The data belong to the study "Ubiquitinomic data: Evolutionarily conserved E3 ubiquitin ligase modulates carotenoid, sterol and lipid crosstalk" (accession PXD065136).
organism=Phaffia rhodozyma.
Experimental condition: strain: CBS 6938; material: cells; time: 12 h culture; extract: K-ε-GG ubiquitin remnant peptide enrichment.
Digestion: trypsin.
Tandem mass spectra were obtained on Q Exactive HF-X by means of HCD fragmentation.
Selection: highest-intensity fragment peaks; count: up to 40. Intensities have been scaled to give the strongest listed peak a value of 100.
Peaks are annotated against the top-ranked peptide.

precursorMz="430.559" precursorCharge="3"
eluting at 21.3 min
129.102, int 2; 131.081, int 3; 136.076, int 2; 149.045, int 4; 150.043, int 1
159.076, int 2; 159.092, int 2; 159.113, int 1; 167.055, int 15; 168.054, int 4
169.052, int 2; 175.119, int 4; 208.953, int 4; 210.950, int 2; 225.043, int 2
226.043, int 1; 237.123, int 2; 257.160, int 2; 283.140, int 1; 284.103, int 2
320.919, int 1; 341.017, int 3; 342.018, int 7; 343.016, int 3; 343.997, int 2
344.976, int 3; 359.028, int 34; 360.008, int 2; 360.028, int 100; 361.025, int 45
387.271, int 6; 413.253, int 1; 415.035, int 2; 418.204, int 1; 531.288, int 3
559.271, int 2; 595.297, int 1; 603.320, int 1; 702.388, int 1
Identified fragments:
| m/z | ion |
|---|---|
| 175.119 | y1 |
| 603.320 | y4 |
| 702.388 | y5 |
Candidate: ITGGMQVK[GG]ADR - 0.90
Modified residues: a diglycine remnant of ubiquitin on K8
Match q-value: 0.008
Observed mass: 1288.655 Da